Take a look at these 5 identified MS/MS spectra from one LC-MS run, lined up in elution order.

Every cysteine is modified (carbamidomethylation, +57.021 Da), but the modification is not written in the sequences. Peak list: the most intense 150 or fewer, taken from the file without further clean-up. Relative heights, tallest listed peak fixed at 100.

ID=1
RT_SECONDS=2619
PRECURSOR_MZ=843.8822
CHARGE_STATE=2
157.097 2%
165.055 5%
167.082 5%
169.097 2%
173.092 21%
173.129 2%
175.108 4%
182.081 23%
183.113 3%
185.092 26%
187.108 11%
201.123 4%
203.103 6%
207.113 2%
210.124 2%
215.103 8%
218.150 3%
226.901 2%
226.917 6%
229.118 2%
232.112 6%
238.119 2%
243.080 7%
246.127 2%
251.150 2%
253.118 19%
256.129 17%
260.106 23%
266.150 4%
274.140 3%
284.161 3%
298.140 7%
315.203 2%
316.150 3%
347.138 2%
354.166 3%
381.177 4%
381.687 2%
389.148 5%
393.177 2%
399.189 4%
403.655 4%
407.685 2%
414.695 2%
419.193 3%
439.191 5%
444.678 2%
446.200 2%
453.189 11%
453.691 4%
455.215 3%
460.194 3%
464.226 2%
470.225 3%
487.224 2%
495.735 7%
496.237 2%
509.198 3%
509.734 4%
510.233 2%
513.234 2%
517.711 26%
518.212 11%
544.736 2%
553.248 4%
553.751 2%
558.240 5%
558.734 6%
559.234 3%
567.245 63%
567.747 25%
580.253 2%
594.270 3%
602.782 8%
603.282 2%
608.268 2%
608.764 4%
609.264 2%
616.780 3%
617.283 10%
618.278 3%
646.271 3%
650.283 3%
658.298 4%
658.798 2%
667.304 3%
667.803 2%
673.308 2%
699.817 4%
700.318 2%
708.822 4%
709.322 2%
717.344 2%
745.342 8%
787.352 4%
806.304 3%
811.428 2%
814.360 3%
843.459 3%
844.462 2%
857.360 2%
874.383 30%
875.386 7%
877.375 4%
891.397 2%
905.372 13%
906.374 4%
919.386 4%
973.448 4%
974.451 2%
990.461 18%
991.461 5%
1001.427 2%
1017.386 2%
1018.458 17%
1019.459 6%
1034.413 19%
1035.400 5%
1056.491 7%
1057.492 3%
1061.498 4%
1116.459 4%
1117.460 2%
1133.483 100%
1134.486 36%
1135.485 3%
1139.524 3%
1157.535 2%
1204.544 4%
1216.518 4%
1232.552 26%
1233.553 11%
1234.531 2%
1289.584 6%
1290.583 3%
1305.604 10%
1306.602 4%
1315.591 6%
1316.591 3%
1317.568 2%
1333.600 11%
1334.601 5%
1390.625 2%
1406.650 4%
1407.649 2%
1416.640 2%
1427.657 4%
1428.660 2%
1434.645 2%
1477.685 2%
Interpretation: VCSNRQCIDVTTAY
Confidence in the match: 99%
Ions assigned: [(173.092, "internal TA"), (173.129, "internal VT-CO"), (175.108, "internal TT-CO"), (182.081, "y1"), (183.113, "internal VT-H2O"), (185.092, "internal TT-H2O"), (187.108, "internal DV-CO"), (201.123, "internal VT"), (203.103, "internal TT"), (215.103, "internal DV"), (229.118, "internal ID"), (232.112, "a2"), (253.118, "y2"), (256.129, "internal TTA-H2O"), (260.106, "b2"), (274.140, "internal TTA"), (298.140, "internal DVT-H2O"), (316.150, "internal DVT"), (347.138, "b3"), (354.166, "y3"), (389.148, "internal CID"), (444.678, "b7-NH3++"), (453.189, "b7++"), (453.691, "b7++ 13C"), (455.215, "y4"), (509.734, "b8++"), (510.233, "b8++ 13C"), (518.212, "internal CSNR"), (558.240, "b9-H2O++"), (558.734, "b9-NH3++"), (559.234, "b9-NH3++ 13C"), (567.245, "b9++"), (567.747, "b9++ 13C"), (608.268, "b10-NH3++"), (616.780, "b10++"), (617.283, "b5"), (658.298, "b11-H2O++"), (658.798, "b11-H2O++ 13C"), (667.304, "b11++"), (667.803, "b11++ 13C"), (708.822, "b12-H2O++"), (709.322, "b12-H2O++ 13C"), (717.344, "a6"), (745.342, "b6"), (877.375, "a7"), (905.372, "b7"), (906.374, "b7 13C"), (990.461, "a8"), (991.461, "a8 13C"), (1001.427, "b8-NH3"), (1018.458, "b8"), (1019.459, "b8 13C"), (1116.459, "b9-NH3"), (1117.460, "b9-NH3 13C"), (1133.483, "b9"), (1134.486, "b9 13C"), (1135.485, "b9 13C2"), (1232.552, "b10"), (1233.553, "b10 13C"), (1305.604, "a11"), (1306.602, "a11 13C"), (1315.591, "b11-H2O"), (1316.591, "b11-H2O 13C"), (1333.600, "b11"), (1334.601, "b11 13C"), (1406.650, "a12"), (1407.649, "a12 13C"), (1416.640, "b12-H2O"), (1427.657, "y12"), (1428.660, "y12 13C"), (1434.645, "b12")]

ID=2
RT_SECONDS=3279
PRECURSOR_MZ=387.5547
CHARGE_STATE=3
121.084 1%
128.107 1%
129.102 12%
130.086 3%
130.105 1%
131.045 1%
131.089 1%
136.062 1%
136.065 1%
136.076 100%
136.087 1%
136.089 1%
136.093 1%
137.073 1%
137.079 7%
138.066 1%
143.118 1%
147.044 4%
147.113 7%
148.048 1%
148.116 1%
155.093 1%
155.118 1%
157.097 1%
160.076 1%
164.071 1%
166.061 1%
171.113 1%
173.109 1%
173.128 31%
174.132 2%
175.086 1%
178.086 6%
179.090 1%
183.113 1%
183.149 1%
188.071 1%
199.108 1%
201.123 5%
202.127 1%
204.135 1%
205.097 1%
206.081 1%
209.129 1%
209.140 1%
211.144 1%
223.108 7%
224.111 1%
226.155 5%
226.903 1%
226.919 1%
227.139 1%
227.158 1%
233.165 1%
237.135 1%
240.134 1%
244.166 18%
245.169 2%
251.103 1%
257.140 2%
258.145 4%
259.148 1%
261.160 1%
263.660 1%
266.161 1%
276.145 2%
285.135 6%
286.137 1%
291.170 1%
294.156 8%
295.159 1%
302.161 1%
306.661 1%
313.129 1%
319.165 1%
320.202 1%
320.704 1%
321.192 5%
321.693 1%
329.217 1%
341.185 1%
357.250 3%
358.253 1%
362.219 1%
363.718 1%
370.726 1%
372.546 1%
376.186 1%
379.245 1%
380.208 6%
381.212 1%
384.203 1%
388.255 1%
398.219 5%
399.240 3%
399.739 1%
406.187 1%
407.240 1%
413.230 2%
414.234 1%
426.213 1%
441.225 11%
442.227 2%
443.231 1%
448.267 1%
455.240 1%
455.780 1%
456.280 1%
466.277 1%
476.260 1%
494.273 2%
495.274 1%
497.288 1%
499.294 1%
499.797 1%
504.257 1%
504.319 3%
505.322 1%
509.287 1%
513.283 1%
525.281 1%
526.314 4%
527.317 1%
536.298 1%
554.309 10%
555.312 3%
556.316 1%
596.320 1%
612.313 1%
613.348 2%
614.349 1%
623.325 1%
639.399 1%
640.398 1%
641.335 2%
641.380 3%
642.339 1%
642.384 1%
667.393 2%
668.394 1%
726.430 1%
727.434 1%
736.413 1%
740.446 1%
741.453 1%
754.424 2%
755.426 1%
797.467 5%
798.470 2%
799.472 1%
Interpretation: YTVGVHFLPK
Confidence in the match: 99%
Ions assigned: [(129.102, "y1-H2O"), (130.086, "y1-NH3"), (130.105, "y1-H2O 13C"), (131.089, "y1-NH3 13C"), (136.076, "imm. Y"), (147.113, "y1"), (148.116, "y1 13C"), (157.097, "internal VG"), (173.128, "internal TV-CO"), (174.132, "internal TV-CO 13C"), (183.113, "internal TV-H2O"), (183.149, "internal LP-CO"), (201.123, "internal TV"), (202.127, "internal TV 13C"), (209.140, "internal VH-CO"), (211.144, "internal LP"), (226.155, "y2-H2O"), (227.139, "y2-NH3"), (233.165, "internal FL-CO"), (237.135, "internal VH"), (240.134, "internal TVG-H2O"), (244.166, "y2"), (245.169, "y2 13C"), (257.140, "internal HF-CO"), (258.145, "internal TVG"), (259.148, "internal TVG 13C"), (261.160, "internal FL"), (285.135, "internal HF"), (286.137, "internal HF 13C"), (294.156, "internal GVH"), (295.159, "internal GVH 13C"), (321.192, "y5++"), (321.693, "y5++ 13C"), (357.250, "y3"), (358.253, "y3 13C"), (370.726, "y6++"), (384.203, "internal VHF"), (398.219, "internal HFL"), (399.240, "y7++"), (399.739, "y7++ 13C"), (441.225, "internal GVHF"), (442.227, "internal GVHF 13C"), (443.231, "internal GVHF 13C2"), (495.274, "internal HFLP"), (497.288, "internal VHFL"), (499.294, "y9++"), (499.797, "y9++ 13C"), (504.319, "y4"), (505.322, "y4 13C"), (641.380, "y5"), (642.384, "y5 13C"), (740.446, "y6"), (741.453, "y6 13C"), (797.467, "y7"), (798.470, "y7 13C"), (799.472, "y7 13C2")]

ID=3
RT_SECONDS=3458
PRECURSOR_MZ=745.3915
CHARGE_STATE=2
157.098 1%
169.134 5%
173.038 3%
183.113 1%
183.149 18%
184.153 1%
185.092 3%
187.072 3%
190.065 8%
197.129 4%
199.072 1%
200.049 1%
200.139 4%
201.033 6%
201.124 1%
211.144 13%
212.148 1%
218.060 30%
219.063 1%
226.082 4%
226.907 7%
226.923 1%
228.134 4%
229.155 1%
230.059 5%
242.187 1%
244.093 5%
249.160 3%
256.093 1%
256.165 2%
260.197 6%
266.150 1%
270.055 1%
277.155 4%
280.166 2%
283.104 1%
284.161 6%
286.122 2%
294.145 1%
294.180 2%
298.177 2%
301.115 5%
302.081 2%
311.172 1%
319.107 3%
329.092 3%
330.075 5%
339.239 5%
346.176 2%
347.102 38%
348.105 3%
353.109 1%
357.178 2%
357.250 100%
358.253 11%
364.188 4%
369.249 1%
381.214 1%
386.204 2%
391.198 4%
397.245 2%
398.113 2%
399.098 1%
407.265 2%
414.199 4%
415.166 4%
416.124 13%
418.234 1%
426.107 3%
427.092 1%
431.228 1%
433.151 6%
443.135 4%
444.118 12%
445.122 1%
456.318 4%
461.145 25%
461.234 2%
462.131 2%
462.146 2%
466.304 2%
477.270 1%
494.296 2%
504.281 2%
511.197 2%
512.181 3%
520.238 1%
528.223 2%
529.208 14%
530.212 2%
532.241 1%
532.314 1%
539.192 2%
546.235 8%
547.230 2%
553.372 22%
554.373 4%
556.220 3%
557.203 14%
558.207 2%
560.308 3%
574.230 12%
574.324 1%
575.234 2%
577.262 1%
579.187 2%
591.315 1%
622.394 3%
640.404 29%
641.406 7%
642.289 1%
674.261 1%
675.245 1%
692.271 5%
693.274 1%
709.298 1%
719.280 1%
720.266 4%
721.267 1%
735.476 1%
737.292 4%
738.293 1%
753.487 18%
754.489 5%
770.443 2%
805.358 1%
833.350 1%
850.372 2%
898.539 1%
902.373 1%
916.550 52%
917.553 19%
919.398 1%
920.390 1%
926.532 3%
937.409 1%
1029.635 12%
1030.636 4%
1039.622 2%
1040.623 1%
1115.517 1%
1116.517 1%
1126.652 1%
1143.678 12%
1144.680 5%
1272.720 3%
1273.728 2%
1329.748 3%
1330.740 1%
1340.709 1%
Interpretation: CGENIYISPVPIK
Confidence in the match: 99%
Ions assigned: [(157.098, "internal SP-CO"), (169.134, "internal PV-CO"), (183.113, "internal IS-H2O"), (183.149, "internal PI-CO"), (184.153, "internal PI-CO 13C"), (185.092, "internal SP"), (187.072, "internal GE"), (190.065, "a2"), (197.129, "internal PV"), (200.049, "b2-H2O"), (200.139, "internal NI-CO"), (201.124, "internal IS"), (211.144, "internal PI"), (212.148, "internal PI 13C"), (218.060, "b2"), (219.063, "b2 13C"), (226.082, "internal EN-H2O"), (228.134, "internal NI"), (242.187, "y2-H2O"), (244.093, "internal EN"), (249.160, "internal IY-CO"), (260.197, "y2"), (266.150, "internal SPV-H2O"), (277.155, "internal IY"), (280.166, "internal ISP-H2O"), (283.104, "internal GEN-H2O"), (284.161, "internal SPV"), (294.180, "internal PVP"), (298.177, "internal ISP"), (301.115, "internal GEN"), (319.107, "a3"), (329.092, "b3-H2O"), (339.239, "y3-H2O"), (346.176, "internal YIS-H2O"), (347.102, "b3"), (348.105, "b3 13C"), (357.178, "internal ENI"), (357.250, "y3"), (358.253, "y3 13C"), (364.188, "internal YIS"), (381.214, "internal SPVP"), (391.198, "internal NIY"), (397.245, "internal ISPV"), (407.265, "internal PVPI"), (414.199, "internal GENI"), (433.151, "a4"), (443.135, "b4-H2O"), (444.118, "b4-NH3"), (445.122, "b4-NH3 13C"), (456.318, "y4"), (461.145, "b4"), (462.146, "b4 13C"), (477.270, "internal IYIS"), (504.281, "internal NIYI"), (520.238, "internal ENIY"), (546.235, "a5"), (553.372, "y5"), (554.373, "y5 13C"), (556.220, "b5-H2O"), (557.203, "b5-NH3"), (558.207, "b5-NH3 13C"), (574.230, "b5"), (575.234, "b5 13C"), (622.394, "y6-H2O"), (640.404, "y6"), (641.406, "y6 13C"), (709.298, "a6"), (719.280, "b6-H2O"), (720.266, "b6-NH3"), (721.267, "b6-NH3 13C"), (735.476, "y7-H2O"), (737.292, "b6"), (738.293, "b6 13C"), (753.487, "y7"), (754.489, "y7 13C"), (833.350, "b7-NH3"), (850.372, "b7"), (898.539, "y8-H2O"), (916.550, "y8"), (917.553, "y8 13C"), (919.398, "b8-H2O"), (920.390, "b8-NH3"), (937.409, "b8"), (1029.635, "y9"), (1030.636, "y9 13C"), (1115.517, "b10-H2O"), (1116.517, "b10-H2O 13C"), (1126.652, "y10-NH3"), (1143.678, "y10"), (1144.680, "y10 13C"), (1272.720, "y11"), (1273.728, "y11 13C"), (1329.748, "y12"), (1330.740, "y12 13C")]

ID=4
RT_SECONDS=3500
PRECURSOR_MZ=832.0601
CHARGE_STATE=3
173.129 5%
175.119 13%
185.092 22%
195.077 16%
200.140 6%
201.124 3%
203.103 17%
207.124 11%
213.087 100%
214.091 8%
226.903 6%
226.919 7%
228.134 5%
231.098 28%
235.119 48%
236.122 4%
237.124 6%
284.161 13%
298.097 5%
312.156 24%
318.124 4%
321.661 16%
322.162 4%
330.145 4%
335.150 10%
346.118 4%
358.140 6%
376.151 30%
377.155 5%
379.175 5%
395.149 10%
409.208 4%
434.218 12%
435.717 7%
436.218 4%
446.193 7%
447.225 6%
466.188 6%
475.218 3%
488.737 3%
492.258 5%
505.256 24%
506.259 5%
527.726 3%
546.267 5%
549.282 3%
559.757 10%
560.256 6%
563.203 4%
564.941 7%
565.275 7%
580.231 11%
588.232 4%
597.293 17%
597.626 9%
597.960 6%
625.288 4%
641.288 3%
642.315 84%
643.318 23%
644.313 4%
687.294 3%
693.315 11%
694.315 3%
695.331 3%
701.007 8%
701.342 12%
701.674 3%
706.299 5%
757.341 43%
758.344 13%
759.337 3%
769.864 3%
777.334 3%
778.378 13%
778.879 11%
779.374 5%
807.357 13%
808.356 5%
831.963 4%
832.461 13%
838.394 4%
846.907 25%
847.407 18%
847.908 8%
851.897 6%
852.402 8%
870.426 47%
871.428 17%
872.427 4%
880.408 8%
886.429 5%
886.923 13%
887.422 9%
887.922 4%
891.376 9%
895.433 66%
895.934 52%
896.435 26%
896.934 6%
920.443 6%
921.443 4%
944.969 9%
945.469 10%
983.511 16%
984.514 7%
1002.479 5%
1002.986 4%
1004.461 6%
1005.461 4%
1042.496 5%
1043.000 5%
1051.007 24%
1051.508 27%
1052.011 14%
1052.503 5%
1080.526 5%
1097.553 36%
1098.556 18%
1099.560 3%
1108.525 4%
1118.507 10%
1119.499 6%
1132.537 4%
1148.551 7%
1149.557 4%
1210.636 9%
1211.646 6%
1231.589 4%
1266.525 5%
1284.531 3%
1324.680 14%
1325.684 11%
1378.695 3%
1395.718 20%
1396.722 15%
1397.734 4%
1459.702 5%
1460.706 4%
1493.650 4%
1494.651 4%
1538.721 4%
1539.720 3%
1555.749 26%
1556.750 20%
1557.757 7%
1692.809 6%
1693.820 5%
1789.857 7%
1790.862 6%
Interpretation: ETYPDVPHCANINILDHAVCR
Confidence in the match: 99%
Ions assigned: [(175.119, "y1"), (200.140, "internal NI-CO"), (203.103, "a2"), (207.124, "internal PH-CO"), (213.087, "b2-H2O"), (214.091, "b2-H2O 13C"), (228.134, "internal NI"), (231.098, "b2"), (235.119, "internal PH"), (236.122, "internal PH 13C"), (298.097, "internal HC"), (312.156, "internal PDV"), (318.124, "y2-NH3"), (321.661, "y5++"), (322.162, "y5++ 13C"), (335.150, "y2"), (346.118, "internal CAN"), (376.151, "b3-H2O"), (377.155, "b3-H2O 13C"), (379.175, "y6++"), (395.149, "internal PHC"), (409.208, "internal PDVP"), (434.218, "y3"), (435.717, "y7++"), (436.218, "y7++ 13C"), (466.188, "internal PHCA"), (475.218, "internal YPDV"), (492.258, "y8++"), (505.256, "y4"), (506.259, "y4 13C"), (546.267, "internal PDVPH"), (549.282, "y9++"), (580.231, "internal PHCAN"), (588.232, "b5-H2O"), (625.288, "y5-NH3"), (642.315, "y5"), (643.318, "y5 13C"), (687.294, "b6-H2O"), (693.315, "internal PHCANI"), (694.315, "internal PHCANI 13C"), (701.007, "y18+++"), (701.342, "y18+++ 13C"), (701.674, "y18+++ 13C2"), (706.299, "internal PDVPHC"), (757.341, "y6"), (758.344, "y6 13C"), (769.864, "y13-NH3++"), (778.378, "y13++"), (778.879, "y13++ 13C"), (779.374, "y13++ 13C2"), (838.394, "y14-NH3++"), (846.907, "y14++"), (847.407, "y14++ 13C"), (847.908, "y14++ 13C2"), (870.426, "y7"), (871.428, "y7 13C"), (872.427, "y7 13C2"), (886.429, "y15-H2O++"), (886.923, "y15-NH3++"), (887.422, "y15-NH3++ 13C"), (887.922, "y15-NH3++ 13C2"), (895.433, "y15++"), (895.934, "y15++ 13C"), (896.435, "y15++ 13C2"), (896.934, "y15++ 13C3"), (944.969, "y16++"), (945.469, "y16++ 13C"), (983.511, "y8"), (984.514, "y8 13C"), (1002.479, "y17++"), (1002.986, "y17++ 13C"), (1042.496, "y18-NH3++"), (1043.000, "y18-NH3++ 13C"), (1051.007, "y18++"), (1051.508, "y18++ 13C"), (1052.011, "y18++ 13C2"), (1052.503, "y18++ 13C3"), (1097.553, "y9"), (1098.556, "y9 13C"), (1099.560, "y9 13C2"), (1132.537, "y19++"), (1210.636, "y10"), (1211.646, "y10 13C"), (1266.525, "b11-H2O"), (1284.531, "b11"), (1324.680, "y11"), (1325.684, "y11 13C"), (1378.695, "y12-NH3"), (1395.718, "y12"), (1396.722, "y12 13C"), (1397.734, "y12 13C2"), (1493.650, "b13-H2O"), (1494.651, "b13-H2O 13C"), (1538.721, "y13-NH3"), (1539.720, "y13-NH3 13C"), (1555.749, "y13"), (1556.750, "y13 13C"), (1557.757, "y13 13C2"), (1692.809, "y14"), (1693.820, "y14 13C"), (1789.857, "y15"), (1790.862, "y15 13C")]

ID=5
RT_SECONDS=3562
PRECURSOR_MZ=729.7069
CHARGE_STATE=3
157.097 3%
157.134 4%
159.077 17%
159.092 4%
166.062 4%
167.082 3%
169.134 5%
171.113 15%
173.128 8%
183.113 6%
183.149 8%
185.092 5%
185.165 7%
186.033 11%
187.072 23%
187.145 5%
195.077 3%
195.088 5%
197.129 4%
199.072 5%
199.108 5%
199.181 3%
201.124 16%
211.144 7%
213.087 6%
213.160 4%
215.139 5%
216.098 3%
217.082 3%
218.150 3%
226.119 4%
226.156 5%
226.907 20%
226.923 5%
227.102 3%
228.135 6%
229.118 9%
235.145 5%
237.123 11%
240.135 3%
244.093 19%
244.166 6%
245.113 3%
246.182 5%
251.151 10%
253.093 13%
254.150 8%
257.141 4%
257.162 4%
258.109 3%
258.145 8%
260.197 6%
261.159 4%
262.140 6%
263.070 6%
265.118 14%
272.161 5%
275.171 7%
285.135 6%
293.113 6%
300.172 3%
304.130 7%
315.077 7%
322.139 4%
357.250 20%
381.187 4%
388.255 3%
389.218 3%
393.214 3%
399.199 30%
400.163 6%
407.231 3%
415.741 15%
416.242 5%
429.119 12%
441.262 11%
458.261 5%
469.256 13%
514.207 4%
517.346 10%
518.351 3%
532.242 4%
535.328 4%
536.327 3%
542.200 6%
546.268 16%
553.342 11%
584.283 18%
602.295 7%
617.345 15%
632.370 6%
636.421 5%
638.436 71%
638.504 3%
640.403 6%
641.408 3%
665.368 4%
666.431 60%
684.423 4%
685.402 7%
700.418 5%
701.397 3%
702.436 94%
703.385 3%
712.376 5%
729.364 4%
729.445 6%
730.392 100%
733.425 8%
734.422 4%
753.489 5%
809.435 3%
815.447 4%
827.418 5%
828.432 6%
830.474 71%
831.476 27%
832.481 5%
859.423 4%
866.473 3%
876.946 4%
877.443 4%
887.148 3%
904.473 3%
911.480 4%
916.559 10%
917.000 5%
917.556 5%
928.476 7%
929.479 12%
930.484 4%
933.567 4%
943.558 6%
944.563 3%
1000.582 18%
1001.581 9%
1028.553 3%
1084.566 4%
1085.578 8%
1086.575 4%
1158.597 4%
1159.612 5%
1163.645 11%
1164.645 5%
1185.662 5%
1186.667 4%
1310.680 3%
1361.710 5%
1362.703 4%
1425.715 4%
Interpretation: IGTYVEVDM[+15.9949]YGLPTDTIRK
Confidence in the match: 99%
Ions assigned: [(171.113, "b2"), (244.166, "a3"), (254.150, "b3-H2O"), (272.161, "b3"), (407.231, "y7-NH3++"), (415.741, "y7++"), (416.242, "y7++ 13C"), (517.346, "y4"), (518.351, "y4 13C"), (632.370, "y5"), (733.425, "y6"), (734.422, "y6 13C"), (827.418, "y14++"), (830.474, "y7"), (831.476, "y7 13C"), (832.481, "y7 13C2"), (859.423, "b8-H2O"), (876.946, "y15++"), (877.443, "y15++ 13C"), (943.558, "y8"), (944.563, "y8 13C"), (1000.582, "y9"), (1001.581, "y9 13C"), (1163.645, "y10"), (1164.645, "y10 13C"), (1310.680, "y11"), (1361.710, "y12-CH4SO"), (1362.703, "y12-CH4SO 13C"), (1425.715, "y12")]

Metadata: Protease used: trypsin. Instrument and fragmentation method: Orbitrap Exploris 480, HCD.